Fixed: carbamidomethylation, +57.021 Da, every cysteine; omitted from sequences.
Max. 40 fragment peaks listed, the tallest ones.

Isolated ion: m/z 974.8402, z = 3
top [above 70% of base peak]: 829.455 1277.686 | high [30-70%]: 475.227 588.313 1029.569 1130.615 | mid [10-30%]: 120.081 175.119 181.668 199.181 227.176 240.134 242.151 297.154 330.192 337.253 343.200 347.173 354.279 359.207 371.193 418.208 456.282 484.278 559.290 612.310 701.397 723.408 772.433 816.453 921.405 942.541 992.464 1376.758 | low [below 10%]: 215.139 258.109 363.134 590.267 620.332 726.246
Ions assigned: 175.119 y1 | 347.173 y3 | 418.208 y4 | 475.227 y5 | 588.313 y6 | 701.397 y7 | 772.433 y8 | 829.455 y9 | 942.541 y10 | 1029.569 y11 | 1130.615 y12 | 1277.686 y13 | 1376.758 y14 | 227.176 b2 | 484.278 b5 | 723.408 b8 | 199.181 a2 | 456.282 a5 | 240.134 internal APA | 242.151 internal AAV | 258.109 internal EGA | 363.134 internal ASGM(ox) | 371.193 internal IEGA | 559.290 internal PAAFAT | 120.081 immonium F
Likeliest peptide: LIEGAPAAFATASGM(ox)AAVFTSLGALLGAGDR
Match confidence: 0.99
Modified residues: oxidation on M15; Monoisotopic mass: 2921.4957 Da; Precursor mass error: +1.1 ppm; Explained intensity: 79%; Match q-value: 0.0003; Protein match: O-succinylhomoserine sulfhydrylase (metZ, P9WGB5); Position in protein: 84-114; Protein's organism: Mycobacterium tuberculosis; Measured neutral mass: 2921.499 Da; Residues whose order the peaks leave open: E3-A5, P6-A8, F9-A17, G29-D30

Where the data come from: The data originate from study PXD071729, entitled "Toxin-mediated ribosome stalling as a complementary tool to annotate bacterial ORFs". In terms of species, the sample is from Mycobacterium tuberculosis H37Rv. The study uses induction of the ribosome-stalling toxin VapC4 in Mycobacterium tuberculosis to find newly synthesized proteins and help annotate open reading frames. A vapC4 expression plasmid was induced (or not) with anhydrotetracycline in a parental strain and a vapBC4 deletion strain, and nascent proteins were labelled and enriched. Protease: trypsin. Data were collected on Orbitrap Eclipse.